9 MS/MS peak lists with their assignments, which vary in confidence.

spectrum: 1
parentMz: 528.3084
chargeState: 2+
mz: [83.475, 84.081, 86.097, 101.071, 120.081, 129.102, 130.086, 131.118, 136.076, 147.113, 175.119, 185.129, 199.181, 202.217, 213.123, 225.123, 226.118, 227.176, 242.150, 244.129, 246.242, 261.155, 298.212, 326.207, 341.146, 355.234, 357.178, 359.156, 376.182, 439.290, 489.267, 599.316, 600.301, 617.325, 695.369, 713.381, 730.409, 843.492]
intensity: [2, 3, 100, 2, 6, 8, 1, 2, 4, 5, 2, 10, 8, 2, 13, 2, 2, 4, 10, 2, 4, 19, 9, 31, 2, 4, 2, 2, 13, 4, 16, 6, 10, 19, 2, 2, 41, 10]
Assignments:
  147.113 y1
  261.155 y2
  617.325 y5
  730.409 y6
  843.492 y7
  213.123 b2
  326.207 b3
  439.290 b4
  129.102 y1-H2O
  130.086 y1-NH3
  244.129 y2-NH3
  599.316 y5-H2O
  600.301 y5-NH3
  713.381 y6-NH3
  185.129 a2
  298.212 a3
  199.181 internal LI-CO
  227.176 internal LI
  357.178 internal LEN
  84.081 imm(K-NH3)
  86.097 imm(L/I)
Best match: (ac)-VALILENNK
Assignment confidence: 35%
Alternatives: (ac)-VLAILENNK 30%

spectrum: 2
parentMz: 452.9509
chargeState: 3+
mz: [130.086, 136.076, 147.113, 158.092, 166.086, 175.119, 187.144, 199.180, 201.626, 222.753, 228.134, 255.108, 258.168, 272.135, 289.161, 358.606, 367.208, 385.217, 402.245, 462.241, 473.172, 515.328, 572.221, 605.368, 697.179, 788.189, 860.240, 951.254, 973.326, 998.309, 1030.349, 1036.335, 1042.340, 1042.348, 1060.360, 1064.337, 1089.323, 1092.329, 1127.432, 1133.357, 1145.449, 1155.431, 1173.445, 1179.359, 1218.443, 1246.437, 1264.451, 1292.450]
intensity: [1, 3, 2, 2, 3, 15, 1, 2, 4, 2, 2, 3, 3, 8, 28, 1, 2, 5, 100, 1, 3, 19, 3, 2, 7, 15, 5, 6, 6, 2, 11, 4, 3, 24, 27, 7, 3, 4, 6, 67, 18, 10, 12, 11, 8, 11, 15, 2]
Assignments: -
Best match: no reliable match

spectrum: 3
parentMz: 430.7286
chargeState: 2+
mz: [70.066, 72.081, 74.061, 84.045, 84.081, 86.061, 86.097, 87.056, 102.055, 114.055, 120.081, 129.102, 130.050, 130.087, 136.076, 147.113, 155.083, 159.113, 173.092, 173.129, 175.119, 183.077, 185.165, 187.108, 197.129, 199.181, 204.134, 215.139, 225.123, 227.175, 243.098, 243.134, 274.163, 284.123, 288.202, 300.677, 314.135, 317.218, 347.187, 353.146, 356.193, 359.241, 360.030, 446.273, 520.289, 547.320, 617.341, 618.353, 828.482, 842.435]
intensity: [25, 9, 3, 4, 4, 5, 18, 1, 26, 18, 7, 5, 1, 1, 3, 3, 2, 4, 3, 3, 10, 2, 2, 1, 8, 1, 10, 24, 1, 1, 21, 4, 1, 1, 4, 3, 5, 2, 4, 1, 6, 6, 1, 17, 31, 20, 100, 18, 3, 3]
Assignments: -
Best match: unassigned

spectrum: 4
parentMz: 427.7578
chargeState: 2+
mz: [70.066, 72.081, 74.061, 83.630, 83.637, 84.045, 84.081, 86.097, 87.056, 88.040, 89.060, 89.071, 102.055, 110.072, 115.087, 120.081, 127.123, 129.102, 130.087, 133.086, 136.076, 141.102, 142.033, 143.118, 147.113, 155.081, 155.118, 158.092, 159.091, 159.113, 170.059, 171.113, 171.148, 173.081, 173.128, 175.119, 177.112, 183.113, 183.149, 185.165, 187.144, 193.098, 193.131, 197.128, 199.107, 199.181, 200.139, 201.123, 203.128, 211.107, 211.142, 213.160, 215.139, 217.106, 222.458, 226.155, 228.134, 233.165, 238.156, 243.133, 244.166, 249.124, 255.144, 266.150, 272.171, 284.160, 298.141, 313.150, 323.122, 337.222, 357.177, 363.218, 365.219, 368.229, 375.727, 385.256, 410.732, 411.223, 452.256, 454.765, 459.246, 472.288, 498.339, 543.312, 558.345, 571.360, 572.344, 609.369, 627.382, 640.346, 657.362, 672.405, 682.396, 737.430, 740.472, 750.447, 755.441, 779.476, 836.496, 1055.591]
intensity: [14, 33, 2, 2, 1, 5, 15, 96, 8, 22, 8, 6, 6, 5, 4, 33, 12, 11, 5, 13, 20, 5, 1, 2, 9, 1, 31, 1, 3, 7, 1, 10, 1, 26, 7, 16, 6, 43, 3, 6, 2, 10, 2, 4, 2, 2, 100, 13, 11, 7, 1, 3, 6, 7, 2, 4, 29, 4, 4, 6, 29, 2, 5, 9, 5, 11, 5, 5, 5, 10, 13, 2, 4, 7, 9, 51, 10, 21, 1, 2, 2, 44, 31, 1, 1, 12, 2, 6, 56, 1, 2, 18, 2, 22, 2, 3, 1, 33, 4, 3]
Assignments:
  175.119 y1
  385.256 y3
  498.339 y4
  627.382 y5
  740.472 y6
  228.134 b2
  357.177 b3
  158.092 y1-NH3
  368.229 y3-NH3
  609.369 y5-H2O
  211.107 b2-NH3
  87.056 a1
  200.139 a2
  70.066 imm(P)
  84.045 imm(E-H2O)
  86.097 imm(L/I)
  102.055 imm(E)
Best match: NLEIPLR
Assignment confidence: 85%
Error: -1.3 ppm; Cleavages seen: 5 of 6

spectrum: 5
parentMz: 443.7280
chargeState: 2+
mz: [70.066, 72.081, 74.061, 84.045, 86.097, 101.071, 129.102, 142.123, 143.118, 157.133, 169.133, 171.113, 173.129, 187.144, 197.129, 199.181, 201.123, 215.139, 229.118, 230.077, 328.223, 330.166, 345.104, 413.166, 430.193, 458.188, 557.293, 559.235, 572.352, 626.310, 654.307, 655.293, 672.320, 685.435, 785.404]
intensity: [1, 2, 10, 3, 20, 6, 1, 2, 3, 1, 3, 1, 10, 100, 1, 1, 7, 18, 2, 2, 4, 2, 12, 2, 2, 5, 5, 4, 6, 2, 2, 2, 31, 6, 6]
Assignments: -
Best match: no confident match

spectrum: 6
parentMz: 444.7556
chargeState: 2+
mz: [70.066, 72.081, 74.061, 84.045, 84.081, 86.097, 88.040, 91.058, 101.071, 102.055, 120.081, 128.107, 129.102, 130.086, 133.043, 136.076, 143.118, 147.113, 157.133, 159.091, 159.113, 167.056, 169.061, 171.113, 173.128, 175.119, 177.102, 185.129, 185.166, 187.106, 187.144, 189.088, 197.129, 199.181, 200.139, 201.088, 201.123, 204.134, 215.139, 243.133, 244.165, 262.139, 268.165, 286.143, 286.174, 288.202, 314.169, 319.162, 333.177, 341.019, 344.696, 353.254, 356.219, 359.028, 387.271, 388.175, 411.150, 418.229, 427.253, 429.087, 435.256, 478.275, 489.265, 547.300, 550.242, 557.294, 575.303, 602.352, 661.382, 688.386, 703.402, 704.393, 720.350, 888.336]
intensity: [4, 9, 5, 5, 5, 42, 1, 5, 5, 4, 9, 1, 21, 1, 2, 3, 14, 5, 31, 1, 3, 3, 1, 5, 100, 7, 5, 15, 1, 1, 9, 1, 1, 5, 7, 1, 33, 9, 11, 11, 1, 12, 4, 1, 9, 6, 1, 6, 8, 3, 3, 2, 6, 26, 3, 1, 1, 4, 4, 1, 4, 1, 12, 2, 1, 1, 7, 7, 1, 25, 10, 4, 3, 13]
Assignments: -
Best match: none found

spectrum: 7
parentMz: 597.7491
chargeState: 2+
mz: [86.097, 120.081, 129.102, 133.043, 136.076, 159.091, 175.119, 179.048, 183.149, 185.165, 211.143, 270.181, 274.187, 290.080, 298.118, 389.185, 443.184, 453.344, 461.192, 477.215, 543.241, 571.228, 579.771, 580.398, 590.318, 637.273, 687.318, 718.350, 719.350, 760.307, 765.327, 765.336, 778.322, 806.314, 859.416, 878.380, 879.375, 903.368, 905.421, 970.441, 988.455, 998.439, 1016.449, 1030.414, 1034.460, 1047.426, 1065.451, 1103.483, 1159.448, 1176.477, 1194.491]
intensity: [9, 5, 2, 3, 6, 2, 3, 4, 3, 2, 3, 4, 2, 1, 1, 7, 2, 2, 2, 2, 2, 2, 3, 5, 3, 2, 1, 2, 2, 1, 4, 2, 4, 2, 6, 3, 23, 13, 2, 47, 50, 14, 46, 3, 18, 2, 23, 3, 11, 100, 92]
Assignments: -
Best match: no reliable match

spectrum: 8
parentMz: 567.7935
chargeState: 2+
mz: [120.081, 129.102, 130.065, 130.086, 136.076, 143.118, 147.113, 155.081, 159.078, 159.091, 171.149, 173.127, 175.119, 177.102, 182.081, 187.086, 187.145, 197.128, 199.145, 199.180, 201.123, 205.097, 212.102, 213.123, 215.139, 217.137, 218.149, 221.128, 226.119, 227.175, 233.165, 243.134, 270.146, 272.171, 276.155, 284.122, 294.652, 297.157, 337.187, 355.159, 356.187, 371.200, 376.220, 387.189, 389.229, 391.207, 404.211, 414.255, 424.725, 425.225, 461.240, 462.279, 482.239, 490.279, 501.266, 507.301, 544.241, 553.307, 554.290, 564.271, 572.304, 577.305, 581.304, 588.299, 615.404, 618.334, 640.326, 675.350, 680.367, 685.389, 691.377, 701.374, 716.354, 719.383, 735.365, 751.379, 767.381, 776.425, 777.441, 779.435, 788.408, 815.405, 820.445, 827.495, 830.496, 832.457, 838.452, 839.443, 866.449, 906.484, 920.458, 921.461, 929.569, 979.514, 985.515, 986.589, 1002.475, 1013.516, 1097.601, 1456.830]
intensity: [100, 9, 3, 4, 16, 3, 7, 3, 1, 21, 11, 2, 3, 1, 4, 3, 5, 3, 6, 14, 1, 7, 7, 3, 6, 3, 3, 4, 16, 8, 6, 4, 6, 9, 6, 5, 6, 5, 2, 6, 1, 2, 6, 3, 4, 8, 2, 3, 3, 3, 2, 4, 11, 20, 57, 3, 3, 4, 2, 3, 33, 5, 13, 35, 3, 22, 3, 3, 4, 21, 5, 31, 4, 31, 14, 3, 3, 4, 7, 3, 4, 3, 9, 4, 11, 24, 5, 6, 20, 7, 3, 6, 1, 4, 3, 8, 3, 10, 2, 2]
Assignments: -
Best match: unidentified

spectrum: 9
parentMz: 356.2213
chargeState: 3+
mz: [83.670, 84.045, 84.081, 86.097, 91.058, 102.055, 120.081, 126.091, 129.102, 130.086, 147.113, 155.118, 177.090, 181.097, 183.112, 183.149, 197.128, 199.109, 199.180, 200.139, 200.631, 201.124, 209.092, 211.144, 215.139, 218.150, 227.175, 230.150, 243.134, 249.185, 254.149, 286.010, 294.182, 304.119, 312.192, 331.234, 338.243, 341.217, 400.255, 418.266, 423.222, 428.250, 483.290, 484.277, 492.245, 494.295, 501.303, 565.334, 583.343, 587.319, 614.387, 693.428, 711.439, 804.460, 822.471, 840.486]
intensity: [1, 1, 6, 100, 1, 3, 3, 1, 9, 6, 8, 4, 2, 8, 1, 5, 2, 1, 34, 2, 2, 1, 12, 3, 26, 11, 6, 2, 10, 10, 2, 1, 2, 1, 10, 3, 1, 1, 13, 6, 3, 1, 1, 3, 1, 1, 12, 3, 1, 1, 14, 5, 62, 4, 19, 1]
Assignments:
  147.113 y1
  294.182 y2
  197.128 y3^2+
  840.486 y7
  227.175 b2
  129.102 y1-H2O
  130.086 y1-NH3
  199.180 a2
  254.149 internal GPV
  84.081 imm(K-NH3)
  86.097 imm(L/I)
  120.081 imm(F)
Best match: LLRHGPVFK
Assignment confidence: 30%

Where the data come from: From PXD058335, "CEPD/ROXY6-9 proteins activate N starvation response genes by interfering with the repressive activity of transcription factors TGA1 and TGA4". Taxon: Arabidopsis thaliana. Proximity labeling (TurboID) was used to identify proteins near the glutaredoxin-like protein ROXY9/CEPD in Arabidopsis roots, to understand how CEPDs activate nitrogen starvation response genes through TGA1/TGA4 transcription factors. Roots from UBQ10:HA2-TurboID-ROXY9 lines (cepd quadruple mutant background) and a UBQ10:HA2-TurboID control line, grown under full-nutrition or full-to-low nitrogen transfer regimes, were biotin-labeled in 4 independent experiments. The protein sample was treated with trypsin for digestion. The instrument used was Q Exactive HF. Charge deconvolution was applied to those fragments whose charge was readable.